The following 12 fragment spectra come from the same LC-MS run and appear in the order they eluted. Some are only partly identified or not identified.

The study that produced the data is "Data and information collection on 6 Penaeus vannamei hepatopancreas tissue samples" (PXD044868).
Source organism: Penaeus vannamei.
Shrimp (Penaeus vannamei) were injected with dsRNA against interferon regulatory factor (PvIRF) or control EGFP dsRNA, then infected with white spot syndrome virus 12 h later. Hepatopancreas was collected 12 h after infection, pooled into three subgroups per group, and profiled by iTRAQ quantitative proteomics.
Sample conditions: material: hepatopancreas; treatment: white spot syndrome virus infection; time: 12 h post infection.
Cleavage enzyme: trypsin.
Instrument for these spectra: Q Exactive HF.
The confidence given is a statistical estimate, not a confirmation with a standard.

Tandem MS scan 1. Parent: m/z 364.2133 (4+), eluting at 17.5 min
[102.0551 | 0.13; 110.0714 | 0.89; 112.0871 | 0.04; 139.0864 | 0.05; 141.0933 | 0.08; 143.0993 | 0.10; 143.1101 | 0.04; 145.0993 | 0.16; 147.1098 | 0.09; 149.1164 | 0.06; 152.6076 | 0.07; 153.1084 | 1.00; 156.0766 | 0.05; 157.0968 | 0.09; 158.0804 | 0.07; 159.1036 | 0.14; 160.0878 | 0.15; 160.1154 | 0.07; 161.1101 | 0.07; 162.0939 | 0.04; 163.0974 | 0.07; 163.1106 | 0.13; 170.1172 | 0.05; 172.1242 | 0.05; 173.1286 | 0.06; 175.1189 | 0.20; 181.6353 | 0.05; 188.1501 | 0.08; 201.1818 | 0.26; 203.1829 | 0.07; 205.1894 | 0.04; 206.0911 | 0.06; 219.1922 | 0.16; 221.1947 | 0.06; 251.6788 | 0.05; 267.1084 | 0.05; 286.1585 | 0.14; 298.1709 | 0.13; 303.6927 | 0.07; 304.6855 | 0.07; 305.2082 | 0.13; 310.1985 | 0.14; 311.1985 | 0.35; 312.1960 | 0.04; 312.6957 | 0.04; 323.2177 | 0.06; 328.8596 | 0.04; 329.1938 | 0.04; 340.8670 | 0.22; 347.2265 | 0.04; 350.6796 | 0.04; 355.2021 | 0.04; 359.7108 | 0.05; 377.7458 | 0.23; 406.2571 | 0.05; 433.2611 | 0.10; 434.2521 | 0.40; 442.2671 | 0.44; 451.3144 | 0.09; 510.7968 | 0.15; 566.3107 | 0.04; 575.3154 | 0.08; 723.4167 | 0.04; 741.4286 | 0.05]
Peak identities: y1+ = 175.1189, y3+ = 329.1938, y8++ = 510.7968, y8+++ = 340.8670, b1+ = 434.2521, b2++ = 286.1585, b4++ = 442.2671, b3-H2O++ = 355.2021, b4-H2O++ = 433.2611, a1+ = 406.2571, p-H2O++++ = 359.7108, imm H = 110.0714, imm R-NH3 = 112.0871
Best candidate: [iTRAQ8plex]-Q[Deamidated]HRRQ[Deamidated]IPGR
ID confidence: low, 45%
Close rivals: [iTRAQ8plex]-Q[Deamidated]HRRQIPGR via the M+1 peak (very low, 25%); [iTRAQ8plex]-QHRRQ[Deamidated]IPGR via the M+1 peak (very low, 10%)
The 1 Da shift has two readings: isotope or deamidation.

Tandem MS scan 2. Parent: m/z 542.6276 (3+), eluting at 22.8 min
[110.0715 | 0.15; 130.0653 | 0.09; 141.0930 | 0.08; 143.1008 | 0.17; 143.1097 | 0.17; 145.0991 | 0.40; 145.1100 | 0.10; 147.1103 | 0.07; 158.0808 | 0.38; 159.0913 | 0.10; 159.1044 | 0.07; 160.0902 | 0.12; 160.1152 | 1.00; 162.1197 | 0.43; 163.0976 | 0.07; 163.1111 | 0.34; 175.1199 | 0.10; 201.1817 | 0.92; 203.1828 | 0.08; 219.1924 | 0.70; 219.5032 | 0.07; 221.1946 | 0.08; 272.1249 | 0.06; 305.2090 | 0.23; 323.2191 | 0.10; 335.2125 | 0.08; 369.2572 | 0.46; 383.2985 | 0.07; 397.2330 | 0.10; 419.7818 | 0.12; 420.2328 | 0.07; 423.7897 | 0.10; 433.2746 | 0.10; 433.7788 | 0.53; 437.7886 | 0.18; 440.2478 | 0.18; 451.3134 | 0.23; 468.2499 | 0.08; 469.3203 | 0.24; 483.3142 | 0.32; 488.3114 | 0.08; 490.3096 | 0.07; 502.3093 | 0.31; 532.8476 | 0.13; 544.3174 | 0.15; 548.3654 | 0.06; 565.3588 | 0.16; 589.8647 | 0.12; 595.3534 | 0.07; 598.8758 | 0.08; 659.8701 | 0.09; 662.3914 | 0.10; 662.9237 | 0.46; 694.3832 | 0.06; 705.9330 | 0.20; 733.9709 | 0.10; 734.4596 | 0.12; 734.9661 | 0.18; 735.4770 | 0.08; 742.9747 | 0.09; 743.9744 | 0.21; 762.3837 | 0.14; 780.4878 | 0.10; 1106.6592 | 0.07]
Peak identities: b1++ = 369.2572, b2++ = 437.7886, b3++ = 502.3093, b4++ = 595.3534, b5++ = 659.8701, b6-H2O++ = 694.3832, imm H = 110.0715, imm W = 159.0913, whole tag = 305.2090
Best candidate: [iTRAQ8plex]-K[iTRAQ8plex]HEWESTT
ID confidence: low, 45%

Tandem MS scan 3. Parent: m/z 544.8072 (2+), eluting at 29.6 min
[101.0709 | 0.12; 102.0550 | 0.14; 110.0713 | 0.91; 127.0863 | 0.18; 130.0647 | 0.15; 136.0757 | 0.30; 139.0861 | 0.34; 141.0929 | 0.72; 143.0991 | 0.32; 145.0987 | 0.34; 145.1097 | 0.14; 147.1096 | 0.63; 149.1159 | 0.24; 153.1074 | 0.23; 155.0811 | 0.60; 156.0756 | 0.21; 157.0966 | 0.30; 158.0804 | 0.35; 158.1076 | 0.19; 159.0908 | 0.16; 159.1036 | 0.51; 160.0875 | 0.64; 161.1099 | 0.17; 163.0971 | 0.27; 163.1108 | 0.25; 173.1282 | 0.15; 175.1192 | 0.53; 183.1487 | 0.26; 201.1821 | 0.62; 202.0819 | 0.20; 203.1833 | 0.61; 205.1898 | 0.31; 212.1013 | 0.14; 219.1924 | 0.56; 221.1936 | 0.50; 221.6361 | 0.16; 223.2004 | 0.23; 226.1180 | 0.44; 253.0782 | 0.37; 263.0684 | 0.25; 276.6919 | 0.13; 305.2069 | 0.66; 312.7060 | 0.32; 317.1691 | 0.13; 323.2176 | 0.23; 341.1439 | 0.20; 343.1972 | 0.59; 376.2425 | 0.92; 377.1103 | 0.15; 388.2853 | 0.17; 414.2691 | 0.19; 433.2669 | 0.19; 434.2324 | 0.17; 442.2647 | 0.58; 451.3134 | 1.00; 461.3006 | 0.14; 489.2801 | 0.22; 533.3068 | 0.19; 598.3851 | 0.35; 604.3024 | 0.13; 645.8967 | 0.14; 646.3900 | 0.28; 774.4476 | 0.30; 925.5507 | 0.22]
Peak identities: y1+ = 175.1192, y4+ = 434.2324, y5+ = 533.3068, y6+ = 646.3900, y7+ = 774.4476, b2+ = 202.0819, imm Q = 101.0709
Best candidate: NSIQLVTGTR
ID confidence: fairly high, 90%

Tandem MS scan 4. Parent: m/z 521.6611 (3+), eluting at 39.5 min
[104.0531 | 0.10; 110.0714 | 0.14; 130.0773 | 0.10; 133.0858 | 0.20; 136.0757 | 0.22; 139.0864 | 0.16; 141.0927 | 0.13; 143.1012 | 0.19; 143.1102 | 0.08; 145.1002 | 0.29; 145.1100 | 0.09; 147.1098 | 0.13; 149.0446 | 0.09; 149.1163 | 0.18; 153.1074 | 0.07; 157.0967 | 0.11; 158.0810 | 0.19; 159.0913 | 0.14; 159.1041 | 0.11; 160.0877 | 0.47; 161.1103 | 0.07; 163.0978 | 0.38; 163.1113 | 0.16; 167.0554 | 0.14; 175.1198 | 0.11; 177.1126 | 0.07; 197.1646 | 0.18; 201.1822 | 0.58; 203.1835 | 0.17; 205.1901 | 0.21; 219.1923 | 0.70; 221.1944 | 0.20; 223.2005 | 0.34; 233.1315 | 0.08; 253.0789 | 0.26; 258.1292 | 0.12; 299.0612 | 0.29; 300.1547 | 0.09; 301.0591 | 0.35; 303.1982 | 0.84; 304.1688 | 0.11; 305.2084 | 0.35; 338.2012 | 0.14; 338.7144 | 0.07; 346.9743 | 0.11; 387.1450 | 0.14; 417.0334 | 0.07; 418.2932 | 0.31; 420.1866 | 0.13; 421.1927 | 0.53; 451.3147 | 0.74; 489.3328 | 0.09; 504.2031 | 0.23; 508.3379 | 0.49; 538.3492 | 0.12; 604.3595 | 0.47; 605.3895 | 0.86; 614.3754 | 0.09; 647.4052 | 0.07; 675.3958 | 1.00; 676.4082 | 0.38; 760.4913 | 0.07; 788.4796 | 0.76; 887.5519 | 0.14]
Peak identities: y1+ = 451.3147, y2+ = 508.3379, y3+ = 605.3895, y3++ = 303.1982, y4++ = 338.7144, b1+ = 418.2932, b2+ = 489.3328, b3+ = 604.3595, b4+ = 675.3958, b5+ = 788.4796, b6+ = 887.5519, a4+ = 647.4052, int(N[Deamidated]AI) = 300.1547
Best candidate: [iTRAQ8plex]-IAN[Deamidated]AIVAPGK[iTRAQ8plex]
ID confidence: high, 99%

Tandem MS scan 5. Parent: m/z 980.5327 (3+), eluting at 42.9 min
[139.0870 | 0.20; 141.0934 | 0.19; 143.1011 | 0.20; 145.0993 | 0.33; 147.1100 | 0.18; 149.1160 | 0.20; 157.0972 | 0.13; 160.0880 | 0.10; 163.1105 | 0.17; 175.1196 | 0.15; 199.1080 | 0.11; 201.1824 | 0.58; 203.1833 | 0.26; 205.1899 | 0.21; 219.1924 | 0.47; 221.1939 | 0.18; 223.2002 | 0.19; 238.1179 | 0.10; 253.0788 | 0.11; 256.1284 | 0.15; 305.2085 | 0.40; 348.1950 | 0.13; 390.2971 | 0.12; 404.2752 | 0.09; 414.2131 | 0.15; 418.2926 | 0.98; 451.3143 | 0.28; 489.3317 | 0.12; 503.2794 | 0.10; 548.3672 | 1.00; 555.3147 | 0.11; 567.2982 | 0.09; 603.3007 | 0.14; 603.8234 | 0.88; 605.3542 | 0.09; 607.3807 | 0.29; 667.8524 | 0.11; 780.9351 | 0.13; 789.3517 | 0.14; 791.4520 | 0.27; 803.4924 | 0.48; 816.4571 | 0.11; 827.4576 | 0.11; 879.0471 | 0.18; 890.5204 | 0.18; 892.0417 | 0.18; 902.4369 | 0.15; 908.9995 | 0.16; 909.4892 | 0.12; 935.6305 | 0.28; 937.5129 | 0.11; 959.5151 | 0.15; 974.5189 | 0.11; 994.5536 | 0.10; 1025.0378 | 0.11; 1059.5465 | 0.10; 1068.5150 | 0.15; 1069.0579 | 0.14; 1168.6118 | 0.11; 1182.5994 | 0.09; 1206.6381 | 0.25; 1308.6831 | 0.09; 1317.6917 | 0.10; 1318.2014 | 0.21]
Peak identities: y1+ = 451.3143, y2+ = 548.3672, y5+ = 803.4924, y6+ = 890.5204, b1+ = 418.2926, b2+ = 489.3317, b6+ = 994.5536, b8+ = 1206.6381, b8++ = 603.8234, b9++ = 667.8524, b11++ = 780.9351, b12++ = 816.4571, b14++ = 908.9995, b15++ = 959.5151, b16++ = 1025.0378, b17-H2O++ = 1059.5465, a1+ = 390.2971, p-NH3+++ = 974.5189, int(TP) = 199.1080, int(PGT-H2O) = 238.1179, int(PGT) = 256.1284
Best candidate: [iTRAQ8plex]-IADSFRPN[Deamidated]QILAGQTMSPGTPK[iTRAQ8plex] via the M+1 peak
ID confidence: medium, 80%
Close rivals: [iTRAQ8plex]-IADSFRPN[Deamidated]QILAGQ[Deamidated]TMSPGTPK[iTRAQ8plex] (very low, 10%)
The 1 Da shift has two readings: isotope or deamidation.

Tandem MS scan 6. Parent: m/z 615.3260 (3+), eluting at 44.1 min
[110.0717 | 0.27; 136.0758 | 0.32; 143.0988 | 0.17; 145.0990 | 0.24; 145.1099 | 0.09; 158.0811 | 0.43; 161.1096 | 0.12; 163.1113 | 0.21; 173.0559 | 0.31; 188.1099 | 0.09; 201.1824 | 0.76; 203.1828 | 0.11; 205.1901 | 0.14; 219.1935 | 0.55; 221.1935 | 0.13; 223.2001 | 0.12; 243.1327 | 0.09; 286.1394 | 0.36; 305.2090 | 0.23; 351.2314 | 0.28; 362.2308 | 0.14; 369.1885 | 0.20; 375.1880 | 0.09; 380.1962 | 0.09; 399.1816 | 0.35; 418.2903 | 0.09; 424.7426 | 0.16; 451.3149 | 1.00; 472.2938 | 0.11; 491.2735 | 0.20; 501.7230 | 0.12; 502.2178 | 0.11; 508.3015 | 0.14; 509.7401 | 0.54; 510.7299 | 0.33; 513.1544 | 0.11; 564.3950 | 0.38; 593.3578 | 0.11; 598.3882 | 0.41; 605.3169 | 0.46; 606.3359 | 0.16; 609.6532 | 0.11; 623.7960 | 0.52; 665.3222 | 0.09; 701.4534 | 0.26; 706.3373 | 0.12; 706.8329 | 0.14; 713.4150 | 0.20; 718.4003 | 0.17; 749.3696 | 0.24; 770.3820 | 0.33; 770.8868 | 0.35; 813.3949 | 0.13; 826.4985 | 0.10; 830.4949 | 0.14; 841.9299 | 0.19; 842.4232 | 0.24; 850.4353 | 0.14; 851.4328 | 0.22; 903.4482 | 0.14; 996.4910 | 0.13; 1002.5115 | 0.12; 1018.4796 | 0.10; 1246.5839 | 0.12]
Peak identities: y1+ = 451.3149, y2+ = 598.3882, y3+ = 713.4150, y4+ = 826.4985, b1+ = 362.2308, b2+ = 491.2735, b3+ = 605.3169, b4+ = 718.4003, b6+ = 1018.4796, b8+ = 1246.5839, p-NH3+++ = 609.6532, imm Y = 136.0758, whole tag = 305.2090
Best candidate: [iTRAQ8plex]-GENIYDLDFK[iTRAQ8plex], carrying a sodium ion in place of a proton (+21.982 Da) at an undetermined site
ID confidence: fairly high, 90%

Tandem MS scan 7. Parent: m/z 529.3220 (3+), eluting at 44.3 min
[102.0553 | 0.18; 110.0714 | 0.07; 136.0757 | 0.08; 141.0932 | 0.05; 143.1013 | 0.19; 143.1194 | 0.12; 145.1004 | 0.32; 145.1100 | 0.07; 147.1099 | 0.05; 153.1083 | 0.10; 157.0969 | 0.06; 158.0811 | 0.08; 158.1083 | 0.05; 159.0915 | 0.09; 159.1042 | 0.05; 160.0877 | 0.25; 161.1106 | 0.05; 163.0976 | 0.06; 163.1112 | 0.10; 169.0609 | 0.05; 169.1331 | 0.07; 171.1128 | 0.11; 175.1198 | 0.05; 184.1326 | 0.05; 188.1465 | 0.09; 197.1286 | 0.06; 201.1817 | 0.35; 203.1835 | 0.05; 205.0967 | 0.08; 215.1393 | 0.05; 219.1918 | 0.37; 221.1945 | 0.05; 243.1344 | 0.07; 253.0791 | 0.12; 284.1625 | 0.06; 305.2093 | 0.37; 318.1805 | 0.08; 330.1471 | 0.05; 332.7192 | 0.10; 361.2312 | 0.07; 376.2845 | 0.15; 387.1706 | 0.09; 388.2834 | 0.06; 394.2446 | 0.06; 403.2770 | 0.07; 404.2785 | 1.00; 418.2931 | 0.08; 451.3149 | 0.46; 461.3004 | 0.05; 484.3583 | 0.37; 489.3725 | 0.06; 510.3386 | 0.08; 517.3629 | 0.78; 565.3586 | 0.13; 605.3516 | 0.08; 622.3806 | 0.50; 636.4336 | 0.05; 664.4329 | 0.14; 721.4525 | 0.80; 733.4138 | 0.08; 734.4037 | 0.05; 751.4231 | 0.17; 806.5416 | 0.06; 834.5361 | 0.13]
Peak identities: y1+ = 451.3149, y2+ = 565.3586, y3+ = 622.3806, y4+ = 751.4231, b1+ = 404.2785, b2+ = 517.3629, b3+ = 664.4329, b4+ = 721.4525, b5+ = 834.5361, y3-NH3+ = 605.3516, y4-H2O+ = 733.4138, a1+ = 376.2845, a2+ = 489.3725, a3+ = 636.4336, a5+ = 806.5416, int(GL) = 171.1128, int(FG) = 205.0967, int(LE-CO) = 215.1393, int(LE) = 243.1344, int(IFG) = 318.1805, imm E = 102.0553, whole tag = 305.2093
Best candidate: [iTRAQ8plex]-VIFGLEGNK[iTRAQ8plex] via the M+1 peak
ID confidence: high, 99%

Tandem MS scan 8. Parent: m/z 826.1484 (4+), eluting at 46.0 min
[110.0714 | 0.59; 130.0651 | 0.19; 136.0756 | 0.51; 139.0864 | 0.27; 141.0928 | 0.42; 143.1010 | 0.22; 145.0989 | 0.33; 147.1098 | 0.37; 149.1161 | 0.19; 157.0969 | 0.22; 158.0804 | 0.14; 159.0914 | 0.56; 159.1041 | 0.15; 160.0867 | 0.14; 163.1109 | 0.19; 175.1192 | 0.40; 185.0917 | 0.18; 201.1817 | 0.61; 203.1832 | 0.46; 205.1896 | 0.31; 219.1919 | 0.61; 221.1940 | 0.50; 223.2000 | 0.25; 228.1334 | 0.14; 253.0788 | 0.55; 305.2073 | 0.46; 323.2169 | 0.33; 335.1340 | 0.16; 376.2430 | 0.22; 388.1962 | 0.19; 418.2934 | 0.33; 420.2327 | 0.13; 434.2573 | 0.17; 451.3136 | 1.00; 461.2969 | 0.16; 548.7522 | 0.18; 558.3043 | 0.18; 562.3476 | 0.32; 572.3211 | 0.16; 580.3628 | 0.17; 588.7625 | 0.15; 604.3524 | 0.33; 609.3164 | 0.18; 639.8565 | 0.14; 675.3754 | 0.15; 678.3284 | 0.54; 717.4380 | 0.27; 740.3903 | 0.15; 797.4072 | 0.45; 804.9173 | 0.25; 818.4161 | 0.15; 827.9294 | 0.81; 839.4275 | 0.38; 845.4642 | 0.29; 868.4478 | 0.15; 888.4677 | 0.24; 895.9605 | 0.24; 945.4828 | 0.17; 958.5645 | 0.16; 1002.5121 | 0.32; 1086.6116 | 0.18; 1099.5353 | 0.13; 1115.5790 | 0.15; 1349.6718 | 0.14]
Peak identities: y1+ = 451.3136, y2+ = 580.3628, y3+ = 740.3903, y4+ = 797.4072, y5+ = 868.4478, y8+ = 1099.5353, b5+ = 678.3284, b7+ = 888.4677, b8+ = 1002.5121, b9+ = 1115.5790, y2-H2O+ = 562.3476, imm Y = 136.0756
Best candidate: [iTRAQ8plex]-GDSGGPLNLNGM[Oxidation]TYGITSFGSSAGC[Carbamidomethyl]EK[iTRAQ8plex]
ID confidence: fairly high, 90%

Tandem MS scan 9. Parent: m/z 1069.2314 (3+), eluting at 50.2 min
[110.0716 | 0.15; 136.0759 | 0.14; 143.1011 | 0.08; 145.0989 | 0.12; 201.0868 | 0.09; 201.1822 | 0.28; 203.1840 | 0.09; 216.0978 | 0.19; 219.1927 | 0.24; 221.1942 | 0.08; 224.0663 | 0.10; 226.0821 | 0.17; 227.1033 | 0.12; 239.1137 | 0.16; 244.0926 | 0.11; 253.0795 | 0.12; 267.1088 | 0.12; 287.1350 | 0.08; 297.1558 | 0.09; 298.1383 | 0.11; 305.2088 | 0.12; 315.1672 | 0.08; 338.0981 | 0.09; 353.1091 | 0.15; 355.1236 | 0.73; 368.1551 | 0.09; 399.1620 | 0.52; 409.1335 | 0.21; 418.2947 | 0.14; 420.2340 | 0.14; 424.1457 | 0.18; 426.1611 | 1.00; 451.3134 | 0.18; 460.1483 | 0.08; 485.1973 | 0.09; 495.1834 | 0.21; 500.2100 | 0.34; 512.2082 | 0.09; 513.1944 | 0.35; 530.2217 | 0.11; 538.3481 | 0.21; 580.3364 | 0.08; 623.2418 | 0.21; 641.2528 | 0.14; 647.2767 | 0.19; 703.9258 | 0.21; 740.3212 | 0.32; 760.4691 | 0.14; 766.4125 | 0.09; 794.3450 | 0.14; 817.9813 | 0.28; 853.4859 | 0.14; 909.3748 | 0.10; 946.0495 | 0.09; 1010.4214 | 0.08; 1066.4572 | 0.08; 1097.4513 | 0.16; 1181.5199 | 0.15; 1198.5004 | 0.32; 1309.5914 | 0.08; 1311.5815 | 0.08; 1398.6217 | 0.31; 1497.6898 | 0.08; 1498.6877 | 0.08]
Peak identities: y1+ = 451.3134, y2+ = 538.3481, b1+ = 418.2947, b7++ = 703.9258, b8++ = 760.4691, b9++ = 817.9813, b10++ = 853.4859, b12++ = 946.0495
Best candidate: [iTRAQ8plex]-LGK[iTRAQ8plex]LEQELN[Deamidated]AANMAMEEADSK[iTRAQ8plex]
ID confidence: fairly high, 85%

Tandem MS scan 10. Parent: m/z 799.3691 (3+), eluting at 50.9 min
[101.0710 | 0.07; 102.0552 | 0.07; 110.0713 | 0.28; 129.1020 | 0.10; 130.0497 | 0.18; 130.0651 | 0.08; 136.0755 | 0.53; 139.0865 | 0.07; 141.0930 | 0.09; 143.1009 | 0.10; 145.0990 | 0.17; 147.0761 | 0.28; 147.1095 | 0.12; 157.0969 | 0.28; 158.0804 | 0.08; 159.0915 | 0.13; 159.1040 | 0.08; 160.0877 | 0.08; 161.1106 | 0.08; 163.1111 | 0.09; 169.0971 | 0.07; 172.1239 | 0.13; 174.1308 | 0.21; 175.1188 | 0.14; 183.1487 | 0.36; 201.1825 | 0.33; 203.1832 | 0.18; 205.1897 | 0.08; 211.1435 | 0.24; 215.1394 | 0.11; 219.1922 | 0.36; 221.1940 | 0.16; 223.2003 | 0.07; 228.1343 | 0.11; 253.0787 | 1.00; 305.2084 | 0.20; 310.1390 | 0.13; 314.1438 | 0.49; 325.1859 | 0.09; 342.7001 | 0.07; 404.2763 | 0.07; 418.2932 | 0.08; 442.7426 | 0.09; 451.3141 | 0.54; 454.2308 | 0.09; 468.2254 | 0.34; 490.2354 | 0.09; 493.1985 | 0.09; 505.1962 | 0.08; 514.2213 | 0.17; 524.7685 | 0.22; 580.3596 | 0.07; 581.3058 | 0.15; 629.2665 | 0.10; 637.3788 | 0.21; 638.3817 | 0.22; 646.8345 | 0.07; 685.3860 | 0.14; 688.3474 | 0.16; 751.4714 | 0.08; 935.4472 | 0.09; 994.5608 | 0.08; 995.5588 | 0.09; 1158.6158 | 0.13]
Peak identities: y1+ = 147.0761, y2+ = 310.1390, b6+ = 935.4472, b6++ = 468.2254, b7++ = 524.7685, b8++ = 581.3058, b9++ = 646.8345, y1-NH3+ = 130.0497, b10-H2O++ = 688.3474, imm Q = 101.0710, imm E = 102.0552, imm H = 110.0713, imm Y = 136.0755, whole tag = 305.2084
Best candidate: [iTRAQ8plex]-GYASDHIIMTMGEDFNYQ
ID confidence: low, 60%

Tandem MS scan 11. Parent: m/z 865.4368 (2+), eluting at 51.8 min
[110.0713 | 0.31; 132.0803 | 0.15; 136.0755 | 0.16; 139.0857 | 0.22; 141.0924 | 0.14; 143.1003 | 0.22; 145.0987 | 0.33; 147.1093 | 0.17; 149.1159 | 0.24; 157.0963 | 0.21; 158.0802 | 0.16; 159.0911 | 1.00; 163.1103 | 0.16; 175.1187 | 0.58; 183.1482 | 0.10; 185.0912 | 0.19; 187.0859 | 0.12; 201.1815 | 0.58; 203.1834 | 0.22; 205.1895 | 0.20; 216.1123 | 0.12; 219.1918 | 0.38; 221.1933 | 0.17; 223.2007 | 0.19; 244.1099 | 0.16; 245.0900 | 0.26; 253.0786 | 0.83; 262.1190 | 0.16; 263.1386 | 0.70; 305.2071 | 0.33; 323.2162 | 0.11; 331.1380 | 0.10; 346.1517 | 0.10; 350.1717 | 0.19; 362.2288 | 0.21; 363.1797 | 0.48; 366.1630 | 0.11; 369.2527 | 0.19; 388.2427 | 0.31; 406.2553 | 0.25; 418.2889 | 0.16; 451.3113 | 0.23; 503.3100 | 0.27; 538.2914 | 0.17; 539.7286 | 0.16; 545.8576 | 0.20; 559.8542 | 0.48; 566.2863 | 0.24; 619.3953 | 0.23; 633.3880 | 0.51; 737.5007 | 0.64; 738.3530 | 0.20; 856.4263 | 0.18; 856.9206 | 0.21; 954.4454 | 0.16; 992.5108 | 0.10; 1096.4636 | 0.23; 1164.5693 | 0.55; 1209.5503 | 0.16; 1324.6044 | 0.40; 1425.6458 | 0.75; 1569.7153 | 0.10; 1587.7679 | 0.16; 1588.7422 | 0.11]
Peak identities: y1+ = 175.1187, y3+ = 363.1797, y6+ = 738.3530, y8+ = 954.4454, y10+ = 1164.5693, y11+ = 1324.6044, b1+ = 406.2553, b2+ = 566.2863, b6+ = 992.5108, y3-NH3+ = 346.1517, a2+ = 538.2914, p-H2O++ = 856.4263, p-NH3++ = 856.9206
Best candidate: [iTRAQ8plex]-TC[Carbamidomethyl]PLSEFVEGMR
ID confidence: high, 99%

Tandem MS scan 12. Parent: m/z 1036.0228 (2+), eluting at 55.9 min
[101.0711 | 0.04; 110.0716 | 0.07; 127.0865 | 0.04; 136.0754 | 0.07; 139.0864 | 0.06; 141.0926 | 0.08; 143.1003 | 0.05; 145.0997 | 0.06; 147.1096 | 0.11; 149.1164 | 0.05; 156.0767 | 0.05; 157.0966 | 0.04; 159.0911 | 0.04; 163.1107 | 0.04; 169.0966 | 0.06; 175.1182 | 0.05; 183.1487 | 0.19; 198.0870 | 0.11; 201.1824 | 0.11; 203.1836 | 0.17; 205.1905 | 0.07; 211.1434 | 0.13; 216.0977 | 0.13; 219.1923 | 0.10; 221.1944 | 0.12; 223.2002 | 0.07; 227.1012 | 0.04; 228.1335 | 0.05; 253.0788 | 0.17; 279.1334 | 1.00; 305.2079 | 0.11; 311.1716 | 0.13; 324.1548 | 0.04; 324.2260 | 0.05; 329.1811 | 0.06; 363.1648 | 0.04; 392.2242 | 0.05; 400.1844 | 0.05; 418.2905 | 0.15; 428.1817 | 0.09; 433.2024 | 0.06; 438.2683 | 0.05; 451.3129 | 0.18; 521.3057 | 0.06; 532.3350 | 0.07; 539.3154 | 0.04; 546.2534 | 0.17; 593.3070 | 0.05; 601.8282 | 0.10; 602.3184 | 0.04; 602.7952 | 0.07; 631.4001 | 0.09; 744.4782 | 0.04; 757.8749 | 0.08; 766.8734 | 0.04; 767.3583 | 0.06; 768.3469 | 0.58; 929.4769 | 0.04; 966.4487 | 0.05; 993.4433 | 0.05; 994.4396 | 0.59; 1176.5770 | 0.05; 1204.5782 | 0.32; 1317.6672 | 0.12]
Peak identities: y2+ = 279.1334, b4+ = 768.3469, b6+ = 994.4396, b8+ = 1204.5782, b9+ = 1317.6672, a6+ = 966.4487, a8+ = 1176.5770, int(INT-H2O) = 311.1716, int(PEP) = 324.1548, int(PII) = 324.2260, int(INT) = 329.1811, int(NTF) = 363.1648, int(PIIN) = 438.2683, int(PIINT) = 539.3154, imm Y = 136.0754
Best candidate: [iTRAQ8plex]-STC[Carbamidomethyl]DPEPIINTFIPY
ID confidence: fairly high, 90%